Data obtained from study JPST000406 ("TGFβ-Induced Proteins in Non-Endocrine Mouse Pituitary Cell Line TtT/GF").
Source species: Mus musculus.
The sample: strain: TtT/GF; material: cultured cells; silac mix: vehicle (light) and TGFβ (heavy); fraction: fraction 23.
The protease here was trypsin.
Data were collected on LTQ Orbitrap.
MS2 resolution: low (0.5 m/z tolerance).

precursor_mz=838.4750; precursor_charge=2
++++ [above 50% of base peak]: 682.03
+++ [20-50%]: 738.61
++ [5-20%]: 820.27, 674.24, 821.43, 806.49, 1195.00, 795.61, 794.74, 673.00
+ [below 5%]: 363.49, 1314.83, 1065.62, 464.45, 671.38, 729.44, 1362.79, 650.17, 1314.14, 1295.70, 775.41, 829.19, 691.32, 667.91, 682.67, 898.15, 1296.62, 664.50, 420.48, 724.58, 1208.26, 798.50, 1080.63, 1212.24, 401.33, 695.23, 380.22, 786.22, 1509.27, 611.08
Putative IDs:
- ISLPGQM[+15.9949]TGTPITPLK[+6.0201]: 0.99
Elemental formula: C68[13C]6H128N18O23S; Matched intensity: 57%; Cleavages seen: 7 of 15; Protein match: Golgi reassembly-stacking protein 2 (Gorasp2, Q99JX3); Protein's organism: Mus musculus; Measured neutral mass: 1674.935 Da
Explained peaks:
y3 363.49
y4 464.45
y6 674.24
y13^2 682.03
y14^2 738.61
y7 775.41
y10 1080.63
b13-H2O 1295.70
y13 1362.79